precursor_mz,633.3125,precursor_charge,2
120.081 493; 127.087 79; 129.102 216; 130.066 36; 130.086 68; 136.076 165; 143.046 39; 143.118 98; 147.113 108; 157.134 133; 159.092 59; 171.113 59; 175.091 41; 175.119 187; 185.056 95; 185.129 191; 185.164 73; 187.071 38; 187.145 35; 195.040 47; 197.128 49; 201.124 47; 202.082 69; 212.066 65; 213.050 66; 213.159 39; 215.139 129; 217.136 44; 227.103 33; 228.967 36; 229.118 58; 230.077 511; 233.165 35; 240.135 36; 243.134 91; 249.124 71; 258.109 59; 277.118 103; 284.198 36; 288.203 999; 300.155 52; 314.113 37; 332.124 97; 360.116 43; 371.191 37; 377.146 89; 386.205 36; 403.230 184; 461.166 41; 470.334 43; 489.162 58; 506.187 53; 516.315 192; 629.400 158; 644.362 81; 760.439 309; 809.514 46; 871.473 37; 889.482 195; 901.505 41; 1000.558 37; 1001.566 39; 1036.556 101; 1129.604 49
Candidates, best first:
- DNFEMIIN[+0.9840]LR (99%)
Error: -1.4 ppm; Share of listed intensity explained: 60%; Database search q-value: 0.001; Measured neutral mass: 1264.610 Da; Order not fixed by the main ion series: D1-N2
Assignments:
  120.08 immonium F
  175.12 y1
  201.12 int IN[+0.9840]-CO
  202.08 a2
  212.07 b2-H2O
  213.05 b2-NH3
  229.12 int IN[+0.9840]
  230.08 b2
  249.12 int FE-CO
  277.12 int FE
  288.20 y2
  360.12 b3-NH3
  377.15 b3
  386.21 y3-NH3
  403.23 y3
  489.16 b4-NH3
  506.19 b4
  516.32 y4
  629.40 y5
  760.44 y6
  871.47 y7-H2O
  889.48 y7
  1036.56 y8

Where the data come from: Conditions of this sample: organism: Metallosphaera javensis; material: whole cells; treatment: none (host monoculture). The digest was prepared with trypsin. Mass spectrometer: Orbitrap Exploris 480. Fragmentation method: HCD.